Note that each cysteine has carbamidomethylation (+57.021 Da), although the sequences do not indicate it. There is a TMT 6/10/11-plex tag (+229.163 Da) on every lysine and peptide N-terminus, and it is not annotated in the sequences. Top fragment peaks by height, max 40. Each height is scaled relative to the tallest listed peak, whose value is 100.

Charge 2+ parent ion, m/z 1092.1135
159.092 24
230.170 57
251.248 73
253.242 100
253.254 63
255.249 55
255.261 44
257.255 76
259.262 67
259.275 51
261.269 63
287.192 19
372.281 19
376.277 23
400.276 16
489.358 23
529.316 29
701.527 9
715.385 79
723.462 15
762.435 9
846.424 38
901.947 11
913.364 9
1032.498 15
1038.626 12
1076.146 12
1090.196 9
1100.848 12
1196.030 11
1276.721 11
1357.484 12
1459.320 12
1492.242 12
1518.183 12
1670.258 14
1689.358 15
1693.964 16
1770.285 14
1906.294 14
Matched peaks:
159.092,W immonium
230.170,whole tag
287.192,b1
372.281,a2
376.277,y1
400.276,b2
489.358,y2
529.316,b3
715.385,b5
723.462,y4
846.424,b6
1032.498,b7
1038.626,y7
Leading candidate: GIEAN[Deamidated]MWLTTLSFIK [98%]
PTMs: deamidation on N5; Elemental formula: C96[13C]8H165N19[15N]2O27S; Mass error: +0.5 ppm; Share of listed intensity explained: 31%; Bond coverage: 10 of 14; Taxon: Mytilus galloprovincialis; Measured neutral mass: 2182.212 Da; Residues the ladder does not order: A4-N5, T9-L11, S12-F13

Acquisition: Organism(s): Mytilus galloprovincialis. The sample: material: oocytes; multiplexed conditions: seawater control, DMSO 1.5 M, ethylene glycol 1.5 M, each cryoprotectant with flash freezing or monitored slow freezing; fraction: 8. The proteins were cleaved with trypsin. Recorded on LTQ Orbitrap Elite.